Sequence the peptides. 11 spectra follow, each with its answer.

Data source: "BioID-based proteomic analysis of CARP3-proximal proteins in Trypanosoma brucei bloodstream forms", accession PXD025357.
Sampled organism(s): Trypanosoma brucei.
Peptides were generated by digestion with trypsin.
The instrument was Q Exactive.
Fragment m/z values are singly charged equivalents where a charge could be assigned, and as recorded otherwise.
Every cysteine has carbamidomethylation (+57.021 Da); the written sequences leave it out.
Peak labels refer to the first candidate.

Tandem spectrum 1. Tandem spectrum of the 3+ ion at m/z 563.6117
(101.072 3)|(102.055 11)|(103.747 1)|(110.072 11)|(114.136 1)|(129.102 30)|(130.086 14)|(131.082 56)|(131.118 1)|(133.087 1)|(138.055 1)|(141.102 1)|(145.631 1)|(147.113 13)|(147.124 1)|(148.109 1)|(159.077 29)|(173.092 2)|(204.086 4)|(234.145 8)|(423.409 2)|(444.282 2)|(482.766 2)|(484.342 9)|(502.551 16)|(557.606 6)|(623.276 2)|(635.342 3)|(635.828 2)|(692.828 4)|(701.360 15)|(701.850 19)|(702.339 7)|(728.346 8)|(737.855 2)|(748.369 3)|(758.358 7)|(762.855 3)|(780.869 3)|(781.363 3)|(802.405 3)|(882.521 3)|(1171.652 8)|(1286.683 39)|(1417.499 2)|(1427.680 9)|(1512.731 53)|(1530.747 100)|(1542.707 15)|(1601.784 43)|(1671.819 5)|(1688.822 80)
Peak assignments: y13 at 1530.747, prec at 1688.822, a2 at 131.082, y13-H2O at 1512.731, y14 at 1601.784, y11 at 1286.683, y1-H2O at 129.102, b2 at 159.077, b14 at 1542.707, y12++ at 701.360, y1-NH3 at 130.086, y1 at 147.113, imm E at 102.055, b13++ at 728.346, y10 at 1171.652, y2 at 234.145, prec-H2O+++ at 557.606, imm Q at 101.072, b14-H2O++ at 762.855, b11++ at 623.276, y4 at 444.282
Best hit: SAEDDRSAQERPLSK
How sure: 0.99
Modified residues: none | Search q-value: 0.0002 | Order not shown by the fragments: R6-R11, P12-L13

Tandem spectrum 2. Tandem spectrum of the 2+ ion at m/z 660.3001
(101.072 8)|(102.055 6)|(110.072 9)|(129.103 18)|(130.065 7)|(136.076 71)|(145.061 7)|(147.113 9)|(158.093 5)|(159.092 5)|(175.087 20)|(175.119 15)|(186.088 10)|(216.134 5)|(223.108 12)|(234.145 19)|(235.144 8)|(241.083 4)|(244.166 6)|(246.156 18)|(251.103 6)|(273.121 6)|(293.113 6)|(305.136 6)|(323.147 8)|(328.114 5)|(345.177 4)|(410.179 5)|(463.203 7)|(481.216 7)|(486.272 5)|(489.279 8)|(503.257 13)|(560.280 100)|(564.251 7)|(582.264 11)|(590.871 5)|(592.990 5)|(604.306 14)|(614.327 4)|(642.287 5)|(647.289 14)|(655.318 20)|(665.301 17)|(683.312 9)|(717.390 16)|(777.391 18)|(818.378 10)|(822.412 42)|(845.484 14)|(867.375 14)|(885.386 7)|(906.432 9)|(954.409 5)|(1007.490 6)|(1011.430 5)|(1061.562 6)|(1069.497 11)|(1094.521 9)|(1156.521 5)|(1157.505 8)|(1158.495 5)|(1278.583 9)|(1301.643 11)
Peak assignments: imm Y at 136.076, y1-H2O at 129.103, y7 at 777.391, a2 at 223.108, y9 at 1069.497, y8 at 906.432, y1 at 147.113, imm Q at 101.072, y2 at 244.166, b2 at 251.103, imm E at 102.055, y5 at 486.272, y10 at 1156.521, y6 at 614.327
Best hit: YSYEYQGNAPK
How sure: 0.99
Modified residues: none | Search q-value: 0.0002 | Order not shown by the fragments: G7-A9

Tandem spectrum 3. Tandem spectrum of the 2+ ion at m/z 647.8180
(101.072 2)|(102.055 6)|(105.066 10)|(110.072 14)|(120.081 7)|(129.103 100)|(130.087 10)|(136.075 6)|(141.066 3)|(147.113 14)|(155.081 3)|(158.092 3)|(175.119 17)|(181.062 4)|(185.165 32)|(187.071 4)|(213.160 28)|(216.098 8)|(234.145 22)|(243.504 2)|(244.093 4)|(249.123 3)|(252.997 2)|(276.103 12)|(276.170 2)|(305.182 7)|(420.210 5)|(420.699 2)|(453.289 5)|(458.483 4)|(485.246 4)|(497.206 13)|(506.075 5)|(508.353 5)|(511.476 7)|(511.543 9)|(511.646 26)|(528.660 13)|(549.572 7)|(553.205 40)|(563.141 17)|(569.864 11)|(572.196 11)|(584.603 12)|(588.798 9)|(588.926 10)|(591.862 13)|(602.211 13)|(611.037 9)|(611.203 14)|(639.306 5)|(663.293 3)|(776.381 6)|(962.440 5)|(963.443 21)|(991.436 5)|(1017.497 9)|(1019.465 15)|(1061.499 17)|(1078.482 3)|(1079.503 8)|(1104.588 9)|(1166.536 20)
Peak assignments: y1-H2O at 129.103, y2 at 234.145, y10 at 1166.536, b9 at 1061.499, y9 at 1019.465, y1 at 147.113, y1-NH3 at 130.087, imm F at 120.081, y3 at 305.182, y7 at 776.381, imm E at 102.055, prec-NH3++ at 639.306, y4 at 420.210, y6 at 663.293, b2 at 276.170
Best hit: KFNELNEDASK
How sure: 0.99
Modified residues: none | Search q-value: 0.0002 | Order not shown by the fragments: N3-E4, N6-E7

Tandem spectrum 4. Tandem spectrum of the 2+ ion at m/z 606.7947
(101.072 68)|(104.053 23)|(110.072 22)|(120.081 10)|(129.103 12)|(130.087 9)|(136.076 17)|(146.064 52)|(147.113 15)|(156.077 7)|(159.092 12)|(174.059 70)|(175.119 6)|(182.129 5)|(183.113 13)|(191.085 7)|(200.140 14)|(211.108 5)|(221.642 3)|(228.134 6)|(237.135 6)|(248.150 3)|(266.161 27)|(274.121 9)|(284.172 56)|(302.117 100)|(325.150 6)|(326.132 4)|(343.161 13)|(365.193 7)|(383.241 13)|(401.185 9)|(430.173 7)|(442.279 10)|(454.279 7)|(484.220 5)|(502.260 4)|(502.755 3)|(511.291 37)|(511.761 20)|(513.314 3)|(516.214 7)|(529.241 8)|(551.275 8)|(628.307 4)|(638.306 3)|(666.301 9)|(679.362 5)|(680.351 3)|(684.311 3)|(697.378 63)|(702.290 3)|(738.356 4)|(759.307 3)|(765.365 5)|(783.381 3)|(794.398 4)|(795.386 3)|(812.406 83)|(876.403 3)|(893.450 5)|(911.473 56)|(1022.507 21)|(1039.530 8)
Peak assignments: b2 at 302.117, y7 at 812.406, b1 at 174.059, imm Q at 101.072, y6 at 697.378, y8 at 911.473, y2 at 284.172, a1 at 146.064, y2-H2O at 266.161, imm M at 104.053, imm H at 110.072, y9-NH3 at 1022.507, y9-NH3++ at 511.761, y1 at 147.113, QV-CO internal at 200.140, y3 at 383.241, QVD internal at 343.161, imm W at 159.092, y1-H2O at 129.103, y1-NH3 at 130.087, a2 at 274.121, b3 at 401.185, QVDW internal at 529.241, y9 at 1039.530, y4 at 454.279, DWGA internal at 430.173, GAVH internal at 365.193, b4 at 516.214, QV internal at 228.134, VH internal at 237.135, y7-H2O at 794.398, y6-NH3 at 680.351, y7-NH3 at 795.386, b5 at 702.290, b6 at 759.307
Best hit: (ac)-MQVDWGAVHK
How sure: 0.99
Modified residues: acetylation on the N-terminus | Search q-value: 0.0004 | Order not shown by the fragments: none

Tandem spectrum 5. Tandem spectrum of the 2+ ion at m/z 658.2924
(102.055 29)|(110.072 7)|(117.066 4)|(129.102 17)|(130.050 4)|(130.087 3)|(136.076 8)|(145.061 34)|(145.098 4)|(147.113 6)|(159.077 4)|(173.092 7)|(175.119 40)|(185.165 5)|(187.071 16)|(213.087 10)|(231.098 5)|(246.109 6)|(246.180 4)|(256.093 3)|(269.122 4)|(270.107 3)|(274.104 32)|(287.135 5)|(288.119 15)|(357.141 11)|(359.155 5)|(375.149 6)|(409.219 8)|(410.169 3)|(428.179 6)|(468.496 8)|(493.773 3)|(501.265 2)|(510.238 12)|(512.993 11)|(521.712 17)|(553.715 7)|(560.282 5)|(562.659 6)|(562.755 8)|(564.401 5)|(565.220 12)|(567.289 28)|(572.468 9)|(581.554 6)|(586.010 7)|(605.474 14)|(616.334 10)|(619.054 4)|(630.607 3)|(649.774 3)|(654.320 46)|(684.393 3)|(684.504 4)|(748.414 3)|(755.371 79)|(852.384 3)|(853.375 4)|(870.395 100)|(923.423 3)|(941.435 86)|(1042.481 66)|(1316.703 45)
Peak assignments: y8 at 870.395, y9 at 941.435, y7 at 755.371, y10 at 1042.481, y6 at 654.320, y1 at 175.119, b2 at 145.061, b3 at 274.104, imm E at 102.055, y5 at 567.289, GE internal at 187.071, GET internal at 288.119, b4-H2O at 357.141, ET-H2O internal at 213.087, y3 at 409.219, TA internal at 173.092, a3 at 246.109, b4 at 375.149, b5-H2O at 428.179, GETA internal at 359.155, ET internal at 231.098, GT internal at 159.077, y8-NH3 at 853.375, TA-CO internal at 145.098, a2 at 117.066, y8-H2O at 852.384, b3-H2O at 256.093, prec-NH3++ at 649.774, GET-H2O internal at 270.107, y9-H2O at 923.423
Best hit: SGETADTSGTSFR
How sure: 0.99
Modified residues: none | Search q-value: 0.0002 | Order not shown by the fragments: S1-G2, G9-T10, S11-F12

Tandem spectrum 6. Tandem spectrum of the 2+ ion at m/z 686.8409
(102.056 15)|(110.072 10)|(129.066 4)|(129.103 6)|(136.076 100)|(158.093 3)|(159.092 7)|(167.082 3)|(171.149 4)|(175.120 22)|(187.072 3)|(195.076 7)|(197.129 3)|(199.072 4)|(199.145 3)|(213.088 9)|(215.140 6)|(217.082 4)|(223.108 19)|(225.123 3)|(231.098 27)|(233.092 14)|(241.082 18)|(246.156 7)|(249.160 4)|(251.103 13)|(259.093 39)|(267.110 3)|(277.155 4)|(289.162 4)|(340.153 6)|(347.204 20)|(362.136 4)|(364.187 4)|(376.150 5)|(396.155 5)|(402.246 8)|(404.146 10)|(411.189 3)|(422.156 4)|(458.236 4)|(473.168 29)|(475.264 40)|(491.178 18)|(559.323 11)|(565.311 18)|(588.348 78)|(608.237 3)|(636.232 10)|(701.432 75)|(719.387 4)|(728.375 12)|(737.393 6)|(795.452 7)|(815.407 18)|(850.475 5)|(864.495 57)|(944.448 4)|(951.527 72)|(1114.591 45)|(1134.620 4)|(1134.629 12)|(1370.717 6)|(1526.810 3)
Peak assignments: imm Y at 136.076, y5 at 588.348, y6 at 701.432, y8 at 951.527, y7 at 864.495, y9 at 1114.591, y4 at 475.264, b2 at 259.093, a2 at 231.098, y1 at 175.120, y3 at 347.204, YS-CO internal at 223.108, b4-H2O at 491.178, b2-H2O at 241.082, a1 at 102.056, YS-H2O internal at 233.092, YS internal at 251.103, b3-H2O at 404.146, y2 at 246.156, b3 at 422.156, y4-NH3 at 458.236, YL-CO internal at 249.160, YL internal at 277.155, SYL internal at 364.187, y1-NH3 at 158.093
Best hit: EEYSYLLQTAR
How sure: 0.99
Modified residues: none | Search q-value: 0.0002 | Order not shown by the fragments: none

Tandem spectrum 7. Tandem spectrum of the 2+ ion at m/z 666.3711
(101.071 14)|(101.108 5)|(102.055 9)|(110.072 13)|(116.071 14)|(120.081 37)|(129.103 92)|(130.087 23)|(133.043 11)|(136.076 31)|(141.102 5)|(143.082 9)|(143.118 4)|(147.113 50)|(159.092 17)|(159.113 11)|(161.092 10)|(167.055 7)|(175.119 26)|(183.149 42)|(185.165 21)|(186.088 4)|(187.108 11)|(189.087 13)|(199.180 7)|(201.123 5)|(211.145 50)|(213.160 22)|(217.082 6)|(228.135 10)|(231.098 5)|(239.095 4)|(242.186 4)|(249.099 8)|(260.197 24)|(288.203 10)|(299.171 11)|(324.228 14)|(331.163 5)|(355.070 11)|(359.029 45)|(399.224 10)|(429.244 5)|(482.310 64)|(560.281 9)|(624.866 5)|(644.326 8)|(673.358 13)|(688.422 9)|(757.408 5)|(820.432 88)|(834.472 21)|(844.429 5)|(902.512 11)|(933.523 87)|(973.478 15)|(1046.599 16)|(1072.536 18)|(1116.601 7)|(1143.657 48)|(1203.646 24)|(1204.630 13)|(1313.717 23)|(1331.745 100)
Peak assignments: prec at 1331.745, y1-H2O at 129.103, y1 at 147.113, y11 at 1203.646, y2 at 260.197, y1-NH3 at 130.087, b10 at 1072.536, b9 at 973.478, y8 at 902.512, imm E at 102.055, y6 at 688.422, b6 at 644.326, y10 at 1116.601, b8 at 844.429, b7 at 757.408, b3 at 331.163, a1 at 101.108, y2-H2O at 242.186
Best hit: KSDVDVLSEVLK
How sure: 0.99
Modified residues: none | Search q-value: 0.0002 | Order not shown by the fragments: D5-V6

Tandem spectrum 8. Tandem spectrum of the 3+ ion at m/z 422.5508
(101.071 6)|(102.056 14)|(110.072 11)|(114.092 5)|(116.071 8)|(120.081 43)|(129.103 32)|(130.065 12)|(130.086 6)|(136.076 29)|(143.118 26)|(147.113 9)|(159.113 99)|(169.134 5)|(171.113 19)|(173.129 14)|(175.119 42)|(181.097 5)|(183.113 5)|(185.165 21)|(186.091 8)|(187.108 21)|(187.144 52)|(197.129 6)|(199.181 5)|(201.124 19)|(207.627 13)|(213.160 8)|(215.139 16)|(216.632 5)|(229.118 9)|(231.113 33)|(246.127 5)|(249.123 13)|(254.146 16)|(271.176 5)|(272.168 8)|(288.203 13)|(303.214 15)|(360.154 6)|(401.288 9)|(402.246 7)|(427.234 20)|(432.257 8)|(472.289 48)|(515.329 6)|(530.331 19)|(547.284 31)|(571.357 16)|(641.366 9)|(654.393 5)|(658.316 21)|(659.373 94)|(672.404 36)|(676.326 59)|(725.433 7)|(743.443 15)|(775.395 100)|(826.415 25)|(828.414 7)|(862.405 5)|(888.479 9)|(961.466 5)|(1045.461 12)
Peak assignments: y6 at 775.395, y5 at 676.326, imm F at 120.081, y1 at 175.119, y4 at 547.284, y5-H2O at 658.316, y2 at 303.214, a1 at 102.056, a2 at 249.123, y3-H2O++ at 207.627, y7 at 888.479, y3 at 432.257, b3-H2O at 360.154, y3++ at 216.632
Best hit: EFTIVEDEKR
How sure: 0.99
Modified residues: none | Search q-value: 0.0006 | Order not shown by the fragments: E1-T3

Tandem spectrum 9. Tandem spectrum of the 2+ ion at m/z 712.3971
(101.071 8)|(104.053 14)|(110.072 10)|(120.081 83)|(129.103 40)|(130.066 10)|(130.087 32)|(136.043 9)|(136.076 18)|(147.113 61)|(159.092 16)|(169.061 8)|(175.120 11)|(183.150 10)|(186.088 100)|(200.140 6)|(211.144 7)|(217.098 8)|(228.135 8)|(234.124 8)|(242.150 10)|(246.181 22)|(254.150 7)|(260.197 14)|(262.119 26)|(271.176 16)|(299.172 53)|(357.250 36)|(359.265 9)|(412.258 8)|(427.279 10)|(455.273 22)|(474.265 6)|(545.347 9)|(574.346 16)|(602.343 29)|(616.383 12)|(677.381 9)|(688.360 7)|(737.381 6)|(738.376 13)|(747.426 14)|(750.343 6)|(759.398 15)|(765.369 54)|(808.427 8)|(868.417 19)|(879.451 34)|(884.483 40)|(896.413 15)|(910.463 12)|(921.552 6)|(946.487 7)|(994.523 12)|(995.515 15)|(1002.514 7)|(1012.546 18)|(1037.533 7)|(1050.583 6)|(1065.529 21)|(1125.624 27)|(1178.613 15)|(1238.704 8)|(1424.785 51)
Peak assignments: b2 at 186.088, y1 at 147.113, b3 at 299.172, y7 at 884.483, y1-H2O at 129.103, b8 at 879.451, y1-NH3 at 130.087, y9 at 1125.624, y2 at 246.181, b9 at 1065.529, y8 at 1012.546, imm W at 159.092, a3 at 271.176, b10 at 1178.613, y8-NH3 at 995.515, imm M at 104.053, y6 at 747.426, y5 at 616.383, imm H at 110.072, LQ internal at 242.150, y4 at 545.347, y3 at 359.265, b6 at 677.381, imm Q at 101.071, b7 at 808.427, b4 at 412.258, NI internal at 228.135, b2-NH3 at 169.061, y10 at 1238.704, a9 at 1037.533, NI-CO internal at 200.140
Best hit: ANILQHMAWLVK
How sure: 0.99
Modified residues: none | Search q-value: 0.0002 | Order not shown by the fragments: A1-N2

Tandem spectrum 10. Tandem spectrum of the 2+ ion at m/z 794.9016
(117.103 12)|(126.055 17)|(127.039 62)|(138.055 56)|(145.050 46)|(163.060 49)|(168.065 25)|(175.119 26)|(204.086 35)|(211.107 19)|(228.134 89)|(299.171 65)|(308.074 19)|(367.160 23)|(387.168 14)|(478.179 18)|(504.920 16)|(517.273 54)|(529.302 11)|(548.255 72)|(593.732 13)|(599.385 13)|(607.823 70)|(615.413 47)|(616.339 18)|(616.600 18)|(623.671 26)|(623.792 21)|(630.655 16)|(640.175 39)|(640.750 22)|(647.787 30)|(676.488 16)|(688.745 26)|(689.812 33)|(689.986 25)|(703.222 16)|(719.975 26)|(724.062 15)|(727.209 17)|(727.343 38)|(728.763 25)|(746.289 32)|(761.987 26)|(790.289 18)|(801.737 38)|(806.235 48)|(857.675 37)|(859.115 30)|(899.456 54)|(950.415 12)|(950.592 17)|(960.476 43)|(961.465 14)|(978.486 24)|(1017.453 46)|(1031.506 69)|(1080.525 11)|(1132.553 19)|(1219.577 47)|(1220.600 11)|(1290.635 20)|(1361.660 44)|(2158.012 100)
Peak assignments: b2 at 228.134, y10 at 1031.506, b3 at 299.171, y12 at 1219.577, y14 at 1361.660, y9 at 960.476, y1 at 175.119, y13 at 1290.635, y11 at 1132.553, b2-NH3 at 211.107, y6 at 616.339, y5 at 529.302
Best hit: VQAASTANTESPSVAR
How sure: 0.99
Modified residues: none | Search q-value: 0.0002 | Order not shown by the fragments: V1-Q2, N8-E10, P12-A15

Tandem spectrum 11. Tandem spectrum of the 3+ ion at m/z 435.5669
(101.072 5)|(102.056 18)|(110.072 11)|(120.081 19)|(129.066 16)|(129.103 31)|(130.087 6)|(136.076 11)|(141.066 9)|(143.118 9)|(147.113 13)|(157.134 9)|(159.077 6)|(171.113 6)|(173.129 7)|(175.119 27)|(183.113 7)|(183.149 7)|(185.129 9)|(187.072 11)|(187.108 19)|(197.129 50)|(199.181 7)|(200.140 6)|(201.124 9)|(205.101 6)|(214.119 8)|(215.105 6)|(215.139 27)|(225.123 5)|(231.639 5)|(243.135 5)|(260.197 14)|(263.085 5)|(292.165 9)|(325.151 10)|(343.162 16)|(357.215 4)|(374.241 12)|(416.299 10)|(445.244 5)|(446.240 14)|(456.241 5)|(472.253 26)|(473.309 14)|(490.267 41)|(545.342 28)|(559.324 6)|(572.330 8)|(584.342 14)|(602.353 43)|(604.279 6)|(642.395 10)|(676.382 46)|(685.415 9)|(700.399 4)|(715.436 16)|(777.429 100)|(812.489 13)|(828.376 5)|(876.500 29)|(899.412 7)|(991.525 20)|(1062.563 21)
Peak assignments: y6 at 777.429, y5 at 676.382, y7 at 876.500, y4 at 545.342, a2 at 215.139, y1 at 175.119, y9 at 1062.563, y8 at 991.525, a1 at 102.056, y3 at 416.299, y3-NH3++ at 200.140, b2 at 243.135, b2-H2O at 225.123
Best hit: EIADVTMELKR
How sure: 0.99
Modified residues: none | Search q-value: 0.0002 | Order not shown by the fragments: E1-I2, L9-K10